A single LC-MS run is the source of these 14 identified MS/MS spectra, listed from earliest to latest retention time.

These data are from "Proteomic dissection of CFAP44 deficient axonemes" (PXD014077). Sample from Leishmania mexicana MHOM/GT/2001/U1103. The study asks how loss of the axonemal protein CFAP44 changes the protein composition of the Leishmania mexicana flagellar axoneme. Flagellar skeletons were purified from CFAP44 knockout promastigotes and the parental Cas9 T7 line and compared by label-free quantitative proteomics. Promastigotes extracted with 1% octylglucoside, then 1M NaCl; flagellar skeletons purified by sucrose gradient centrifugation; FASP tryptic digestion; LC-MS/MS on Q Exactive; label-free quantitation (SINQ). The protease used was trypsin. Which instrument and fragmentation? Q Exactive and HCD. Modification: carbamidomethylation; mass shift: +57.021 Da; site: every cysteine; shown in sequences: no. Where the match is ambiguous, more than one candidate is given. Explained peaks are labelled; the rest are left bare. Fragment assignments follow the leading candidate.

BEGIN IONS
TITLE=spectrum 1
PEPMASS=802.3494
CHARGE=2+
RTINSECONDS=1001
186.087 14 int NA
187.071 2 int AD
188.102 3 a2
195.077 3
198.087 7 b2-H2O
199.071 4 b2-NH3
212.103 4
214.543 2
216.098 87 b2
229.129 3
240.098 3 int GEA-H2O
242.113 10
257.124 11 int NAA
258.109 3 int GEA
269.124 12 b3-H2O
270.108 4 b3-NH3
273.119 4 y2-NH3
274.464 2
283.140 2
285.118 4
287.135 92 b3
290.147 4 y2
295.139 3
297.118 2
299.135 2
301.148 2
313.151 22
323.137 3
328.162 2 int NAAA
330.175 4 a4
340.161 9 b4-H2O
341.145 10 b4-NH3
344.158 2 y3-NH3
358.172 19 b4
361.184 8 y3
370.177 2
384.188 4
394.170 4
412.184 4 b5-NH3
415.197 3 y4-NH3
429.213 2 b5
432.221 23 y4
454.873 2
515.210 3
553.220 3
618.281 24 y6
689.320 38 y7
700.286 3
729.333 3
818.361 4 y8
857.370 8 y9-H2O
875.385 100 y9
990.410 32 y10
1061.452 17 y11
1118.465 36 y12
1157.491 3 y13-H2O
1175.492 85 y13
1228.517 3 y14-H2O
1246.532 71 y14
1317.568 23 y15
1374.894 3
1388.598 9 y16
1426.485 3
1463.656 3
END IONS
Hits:
1) TNAAAGGADGEAGEAADR - 99%

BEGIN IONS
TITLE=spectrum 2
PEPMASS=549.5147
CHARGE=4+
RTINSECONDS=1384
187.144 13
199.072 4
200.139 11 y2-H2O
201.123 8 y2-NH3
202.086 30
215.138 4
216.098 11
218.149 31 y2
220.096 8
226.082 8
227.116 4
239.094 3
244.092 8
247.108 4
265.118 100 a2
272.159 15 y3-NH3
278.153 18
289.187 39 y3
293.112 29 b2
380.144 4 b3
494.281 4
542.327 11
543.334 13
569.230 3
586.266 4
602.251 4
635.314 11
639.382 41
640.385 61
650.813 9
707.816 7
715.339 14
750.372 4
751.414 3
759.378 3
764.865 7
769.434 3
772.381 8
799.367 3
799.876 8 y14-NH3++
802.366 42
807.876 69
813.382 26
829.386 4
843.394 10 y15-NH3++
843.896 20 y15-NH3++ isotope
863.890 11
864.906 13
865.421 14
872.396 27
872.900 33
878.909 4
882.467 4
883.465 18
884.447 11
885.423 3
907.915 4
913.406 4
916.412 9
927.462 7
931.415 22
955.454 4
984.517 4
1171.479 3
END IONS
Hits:
1) YESISRENDNLRDQADAAK - 90%

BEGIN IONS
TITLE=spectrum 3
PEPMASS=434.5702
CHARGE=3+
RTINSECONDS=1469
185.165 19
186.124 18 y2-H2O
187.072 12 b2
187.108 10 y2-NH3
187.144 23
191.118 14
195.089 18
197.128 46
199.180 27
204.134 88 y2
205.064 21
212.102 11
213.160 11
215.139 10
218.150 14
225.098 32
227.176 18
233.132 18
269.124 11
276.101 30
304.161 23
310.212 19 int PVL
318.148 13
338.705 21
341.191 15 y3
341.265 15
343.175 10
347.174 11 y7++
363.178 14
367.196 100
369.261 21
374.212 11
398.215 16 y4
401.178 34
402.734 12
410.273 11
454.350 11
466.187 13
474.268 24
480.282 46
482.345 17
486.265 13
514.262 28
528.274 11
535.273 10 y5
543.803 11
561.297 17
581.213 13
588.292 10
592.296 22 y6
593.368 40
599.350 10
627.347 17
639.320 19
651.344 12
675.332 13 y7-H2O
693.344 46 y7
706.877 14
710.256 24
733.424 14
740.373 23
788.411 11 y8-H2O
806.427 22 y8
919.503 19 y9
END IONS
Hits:
1) DAPVLLTGHGHGK - 99%

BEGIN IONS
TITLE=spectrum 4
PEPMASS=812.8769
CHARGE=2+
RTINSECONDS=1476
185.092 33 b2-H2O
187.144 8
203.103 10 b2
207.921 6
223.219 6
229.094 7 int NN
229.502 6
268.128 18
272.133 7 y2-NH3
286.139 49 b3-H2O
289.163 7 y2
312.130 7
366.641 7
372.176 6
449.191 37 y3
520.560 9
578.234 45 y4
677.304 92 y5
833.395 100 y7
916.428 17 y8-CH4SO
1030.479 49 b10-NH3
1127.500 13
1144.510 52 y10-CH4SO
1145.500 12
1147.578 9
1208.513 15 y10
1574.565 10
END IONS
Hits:
1) TTTLNNM(+15.99)GVVECNR - 99%

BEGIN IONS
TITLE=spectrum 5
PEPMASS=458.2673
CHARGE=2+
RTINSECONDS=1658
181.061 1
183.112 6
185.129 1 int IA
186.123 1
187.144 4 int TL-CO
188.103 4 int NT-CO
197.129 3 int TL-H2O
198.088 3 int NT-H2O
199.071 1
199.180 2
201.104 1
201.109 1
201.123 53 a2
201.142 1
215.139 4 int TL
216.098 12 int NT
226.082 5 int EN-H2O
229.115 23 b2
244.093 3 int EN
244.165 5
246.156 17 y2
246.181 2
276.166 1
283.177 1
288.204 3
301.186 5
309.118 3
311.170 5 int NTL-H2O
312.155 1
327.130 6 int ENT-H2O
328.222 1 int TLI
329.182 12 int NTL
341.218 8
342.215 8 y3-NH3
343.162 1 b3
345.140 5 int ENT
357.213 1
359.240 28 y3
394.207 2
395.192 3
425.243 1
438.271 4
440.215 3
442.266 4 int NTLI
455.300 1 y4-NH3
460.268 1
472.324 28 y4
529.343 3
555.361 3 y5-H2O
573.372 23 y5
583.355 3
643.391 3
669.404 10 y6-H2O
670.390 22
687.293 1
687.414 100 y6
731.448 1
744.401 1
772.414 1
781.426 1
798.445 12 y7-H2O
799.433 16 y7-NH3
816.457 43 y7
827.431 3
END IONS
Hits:
1) VENTLIAR - 99%

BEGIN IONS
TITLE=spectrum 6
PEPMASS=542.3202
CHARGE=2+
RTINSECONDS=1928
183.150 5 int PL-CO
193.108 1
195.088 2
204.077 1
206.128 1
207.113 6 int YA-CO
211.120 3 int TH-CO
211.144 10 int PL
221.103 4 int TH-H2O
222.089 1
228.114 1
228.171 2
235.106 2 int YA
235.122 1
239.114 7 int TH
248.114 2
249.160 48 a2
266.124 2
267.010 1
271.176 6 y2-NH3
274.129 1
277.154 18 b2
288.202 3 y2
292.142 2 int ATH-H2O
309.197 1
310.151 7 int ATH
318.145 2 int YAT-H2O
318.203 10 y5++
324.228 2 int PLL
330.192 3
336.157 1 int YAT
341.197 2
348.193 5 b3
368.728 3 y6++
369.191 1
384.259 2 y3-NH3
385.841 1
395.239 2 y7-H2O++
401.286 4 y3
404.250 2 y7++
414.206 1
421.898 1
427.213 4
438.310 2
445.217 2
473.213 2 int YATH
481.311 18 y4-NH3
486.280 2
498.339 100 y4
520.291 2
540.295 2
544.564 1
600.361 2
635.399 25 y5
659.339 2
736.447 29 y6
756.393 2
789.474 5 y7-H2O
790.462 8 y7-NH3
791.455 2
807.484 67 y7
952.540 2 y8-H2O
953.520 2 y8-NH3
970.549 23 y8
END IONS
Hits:
1) IYATHPLLR - 99%

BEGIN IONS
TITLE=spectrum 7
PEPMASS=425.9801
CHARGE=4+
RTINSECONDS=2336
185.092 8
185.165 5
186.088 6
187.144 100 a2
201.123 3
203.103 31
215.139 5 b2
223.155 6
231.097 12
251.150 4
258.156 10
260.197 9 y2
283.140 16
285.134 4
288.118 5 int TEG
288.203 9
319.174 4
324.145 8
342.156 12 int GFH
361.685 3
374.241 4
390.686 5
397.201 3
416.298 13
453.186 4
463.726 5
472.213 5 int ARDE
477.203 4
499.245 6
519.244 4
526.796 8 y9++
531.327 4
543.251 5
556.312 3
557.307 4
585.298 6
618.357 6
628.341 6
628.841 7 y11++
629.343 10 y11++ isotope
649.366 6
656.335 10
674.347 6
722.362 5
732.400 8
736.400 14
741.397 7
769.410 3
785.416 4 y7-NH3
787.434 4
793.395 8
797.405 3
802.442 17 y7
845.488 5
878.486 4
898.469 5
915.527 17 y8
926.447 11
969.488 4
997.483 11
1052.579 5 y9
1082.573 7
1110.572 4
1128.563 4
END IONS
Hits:
1) TITEGFHIARDEALK - 90%
Apparently also in the isolation window: FPGQLNSDLRK (3+), giving y3 416.298, y4 531.327, y5 618.357, y6 732.400, y7 845.488

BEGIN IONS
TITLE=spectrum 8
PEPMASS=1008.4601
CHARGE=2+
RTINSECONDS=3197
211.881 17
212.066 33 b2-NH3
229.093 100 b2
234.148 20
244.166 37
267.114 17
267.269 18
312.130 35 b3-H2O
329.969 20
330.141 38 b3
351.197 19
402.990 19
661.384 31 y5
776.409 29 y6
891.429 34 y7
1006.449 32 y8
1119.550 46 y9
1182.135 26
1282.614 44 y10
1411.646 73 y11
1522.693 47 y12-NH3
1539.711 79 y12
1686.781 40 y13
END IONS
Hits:
1) NNTFQEYLDDDINMRK - 99%

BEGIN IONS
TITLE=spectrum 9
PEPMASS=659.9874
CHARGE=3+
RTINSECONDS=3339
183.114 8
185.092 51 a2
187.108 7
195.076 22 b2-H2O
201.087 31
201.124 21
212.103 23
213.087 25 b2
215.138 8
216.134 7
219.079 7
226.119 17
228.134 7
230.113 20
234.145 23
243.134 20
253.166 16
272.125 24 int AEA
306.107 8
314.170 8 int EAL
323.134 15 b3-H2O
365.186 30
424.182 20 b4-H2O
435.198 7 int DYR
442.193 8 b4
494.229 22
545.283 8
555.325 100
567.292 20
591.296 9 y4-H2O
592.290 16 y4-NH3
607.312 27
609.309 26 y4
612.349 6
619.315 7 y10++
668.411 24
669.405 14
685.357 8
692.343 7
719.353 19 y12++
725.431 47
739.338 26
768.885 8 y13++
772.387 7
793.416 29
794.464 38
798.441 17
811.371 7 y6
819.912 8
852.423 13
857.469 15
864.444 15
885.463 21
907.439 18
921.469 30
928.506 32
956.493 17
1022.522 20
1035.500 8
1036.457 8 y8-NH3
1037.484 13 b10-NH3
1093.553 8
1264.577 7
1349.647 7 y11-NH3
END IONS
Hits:
1) DPQTVAEALELSDYRDR - 90%

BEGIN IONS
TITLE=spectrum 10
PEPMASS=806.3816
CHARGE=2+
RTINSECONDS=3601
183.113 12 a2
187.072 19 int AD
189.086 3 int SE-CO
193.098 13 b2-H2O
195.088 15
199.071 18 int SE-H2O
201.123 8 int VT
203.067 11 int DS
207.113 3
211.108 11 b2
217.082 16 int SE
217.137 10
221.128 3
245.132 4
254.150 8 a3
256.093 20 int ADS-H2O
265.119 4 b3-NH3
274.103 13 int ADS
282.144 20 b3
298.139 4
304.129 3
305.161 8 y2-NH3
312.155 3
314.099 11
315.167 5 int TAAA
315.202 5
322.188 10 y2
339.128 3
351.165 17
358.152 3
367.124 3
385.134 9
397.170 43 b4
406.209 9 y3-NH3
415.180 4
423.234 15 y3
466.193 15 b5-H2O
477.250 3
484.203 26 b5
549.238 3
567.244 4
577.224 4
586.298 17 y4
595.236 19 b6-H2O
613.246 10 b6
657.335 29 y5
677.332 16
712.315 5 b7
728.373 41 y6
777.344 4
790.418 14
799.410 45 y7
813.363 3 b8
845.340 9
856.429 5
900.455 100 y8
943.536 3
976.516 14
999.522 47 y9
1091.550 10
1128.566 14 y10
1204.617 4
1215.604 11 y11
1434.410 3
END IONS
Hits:
1) (-17.03)-QVADSEVTAAAYTFR - 90%

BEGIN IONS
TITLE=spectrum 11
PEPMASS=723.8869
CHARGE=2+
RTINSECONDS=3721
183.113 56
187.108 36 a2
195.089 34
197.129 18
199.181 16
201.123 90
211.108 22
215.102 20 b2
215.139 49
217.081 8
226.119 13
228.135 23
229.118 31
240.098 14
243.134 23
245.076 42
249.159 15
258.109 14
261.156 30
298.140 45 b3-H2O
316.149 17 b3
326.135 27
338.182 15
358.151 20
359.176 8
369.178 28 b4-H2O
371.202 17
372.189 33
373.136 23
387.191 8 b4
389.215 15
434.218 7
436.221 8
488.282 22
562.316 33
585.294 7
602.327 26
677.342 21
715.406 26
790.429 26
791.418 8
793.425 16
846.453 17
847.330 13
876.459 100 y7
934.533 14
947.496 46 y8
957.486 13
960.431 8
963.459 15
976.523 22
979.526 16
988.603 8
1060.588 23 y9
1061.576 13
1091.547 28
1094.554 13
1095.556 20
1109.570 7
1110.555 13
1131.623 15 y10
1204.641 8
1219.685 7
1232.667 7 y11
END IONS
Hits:
1) DVTALAPSFLQER - 90%
Apparently also in the isolation window: EVDEQMLNVQNK (2+), giving b2 229.118, y2 261.156, y3 389.215, y4 488.282, y5 602.327, y7 846.453

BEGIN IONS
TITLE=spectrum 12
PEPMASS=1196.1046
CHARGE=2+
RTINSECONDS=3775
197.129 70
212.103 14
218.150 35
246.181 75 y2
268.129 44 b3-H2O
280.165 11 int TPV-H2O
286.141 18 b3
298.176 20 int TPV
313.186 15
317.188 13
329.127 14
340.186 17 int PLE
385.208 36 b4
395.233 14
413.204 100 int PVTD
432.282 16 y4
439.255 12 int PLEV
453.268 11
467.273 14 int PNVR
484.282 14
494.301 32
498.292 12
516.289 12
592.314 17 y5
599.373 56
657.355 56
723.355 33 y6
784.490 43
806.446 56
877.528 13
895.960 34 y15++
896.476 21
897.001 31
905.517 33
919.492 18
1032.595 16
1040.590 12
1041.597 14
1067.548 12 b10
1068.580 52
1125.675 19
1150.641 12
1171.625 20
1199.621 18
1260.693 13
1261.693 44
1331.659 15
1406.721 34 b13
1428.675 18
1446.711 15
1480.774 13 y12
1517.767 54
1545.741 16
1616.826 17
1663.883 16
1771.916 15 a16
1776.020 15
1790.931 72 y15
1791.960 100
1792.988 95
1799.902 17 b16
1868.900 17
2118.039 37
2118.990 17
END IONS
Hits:
1) STPVTDPNVRPLEVYMCSVVK - 99%

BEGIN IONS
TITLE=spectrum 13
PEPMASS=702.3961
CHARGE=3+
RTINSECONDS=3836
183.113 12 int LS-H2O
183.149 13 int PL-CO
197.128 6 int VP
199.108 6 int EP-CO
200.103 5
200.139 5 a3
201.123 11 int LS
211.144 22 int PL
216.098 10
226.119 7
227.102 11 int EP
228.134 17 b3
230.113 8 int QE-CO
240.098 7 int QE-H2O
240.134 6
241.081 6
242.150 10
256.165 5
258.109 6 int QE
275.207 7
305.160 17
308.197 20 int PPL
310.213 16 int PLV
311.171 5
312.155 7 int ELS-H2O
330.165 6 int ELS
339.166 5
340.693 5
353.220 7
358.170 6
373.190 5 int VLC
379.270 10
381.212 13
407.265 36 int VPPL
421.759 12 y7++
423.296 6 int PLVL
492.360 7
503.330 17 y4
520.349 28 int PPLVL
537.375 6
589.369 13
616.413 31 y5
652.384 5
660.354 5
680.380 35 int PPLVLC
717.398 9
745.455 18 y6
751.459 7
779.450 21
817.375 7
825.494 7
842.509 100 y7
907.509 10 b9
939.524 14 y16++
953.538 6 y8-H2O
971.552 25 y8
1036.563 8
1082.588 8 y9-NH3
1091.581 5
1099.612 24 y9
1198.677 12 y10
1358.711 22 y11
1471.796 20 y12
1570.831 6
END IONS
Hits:
1) GAVPPLVLCVQEPELSLKR - 99%

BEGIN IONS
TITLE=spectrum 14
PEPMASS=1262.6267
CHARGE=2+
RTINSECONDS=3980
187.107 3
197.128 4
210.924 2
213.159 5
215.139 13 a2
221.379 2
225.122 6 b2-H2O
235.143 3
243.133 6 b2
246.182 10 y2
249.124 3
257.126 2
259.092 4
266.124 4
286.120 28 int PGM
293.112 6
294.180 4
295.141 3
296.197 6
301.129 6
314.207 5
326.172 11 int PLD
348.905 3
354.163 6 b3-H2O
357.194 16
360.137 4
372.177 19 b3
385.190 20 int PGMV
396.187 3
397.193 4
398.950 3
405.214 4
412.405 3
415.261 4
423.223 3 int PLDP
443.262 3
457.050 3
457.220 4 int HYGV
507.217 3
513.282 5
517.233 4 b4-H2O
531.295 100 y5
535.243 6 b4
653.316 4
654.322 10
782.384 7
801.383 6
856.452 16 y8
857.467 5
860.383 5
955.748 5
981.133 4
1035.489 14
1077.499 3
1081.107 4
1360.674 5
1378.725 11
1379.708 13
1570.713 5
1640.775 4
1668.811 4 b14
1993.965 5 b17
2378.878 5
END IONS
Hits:
1) EIEYVYSSLQHYGVPLDPGMVK - 90%